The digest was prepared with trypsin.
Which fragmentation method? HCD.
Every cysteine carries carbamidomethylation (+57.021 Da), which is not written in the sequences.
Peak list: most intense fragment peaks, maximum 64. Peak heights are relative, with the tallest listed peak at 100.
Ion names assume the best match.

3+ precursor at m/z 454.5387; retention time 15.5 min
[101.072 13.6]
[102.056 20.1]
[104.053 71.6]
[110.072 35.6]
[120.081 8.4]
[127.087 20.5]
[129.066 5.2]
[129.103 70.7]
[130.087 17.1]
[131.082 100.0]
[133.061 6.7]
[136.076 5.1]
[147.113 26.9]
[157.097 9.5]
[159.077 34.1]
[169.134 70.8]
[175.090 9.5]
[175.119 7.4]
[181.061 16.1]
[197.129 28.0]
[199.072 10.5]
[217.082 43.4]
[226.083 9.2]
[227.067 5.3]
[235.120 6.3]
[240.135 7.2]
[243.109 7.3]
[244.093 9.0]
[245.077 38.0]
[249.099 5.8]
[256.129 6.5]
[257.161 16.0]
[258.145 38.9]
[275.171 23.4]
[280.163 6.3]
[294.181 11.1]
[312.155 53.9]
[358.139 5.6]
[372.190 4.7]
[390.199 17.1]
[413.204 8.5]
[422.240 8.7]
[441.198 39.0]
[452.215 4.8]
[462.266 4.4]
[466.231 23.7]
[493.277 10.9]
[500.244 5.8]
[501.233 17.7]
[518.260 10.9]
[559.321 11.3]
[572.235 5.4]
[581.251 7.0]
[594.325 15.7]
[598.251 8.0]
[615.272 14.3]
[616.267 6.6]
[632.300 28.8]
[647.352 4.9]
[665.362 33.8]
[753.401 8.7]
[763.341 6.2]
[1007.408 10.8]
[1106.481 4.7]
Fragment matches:
mz,ion
131.082,a2
104.053,immonium M
129.103,y1-H2O
312.155,PVD internal
441.198,PVDE internal
258.145,y2-NH3
159.077,b2
632.300,y5
147.113,y1
275.171,y2
102.056,immonium E
501.233,y4-NH3
130.087,y1-NH3
390.199,y3
257.161,y2-H2O
615.272,y5-NH3
101.072,immonium Q
518.260,y4
1007.408,y8
581.251,b6-H2O
256.129,b3
763.341,y6
500.244,y4-H2O
358.139,NQD internal
572.235,PVDEM internal
452.215,b5-H2O
372.190,y3-H2O
1106.481,y9
Sequence: SAPVDEMNQDQK, 0.99
Monoisotopic mass: 1360.5929 Da
Share of listed intensity explained: 56%
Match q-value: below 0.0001
Stretches of unproven order: S1-A2, D5-E6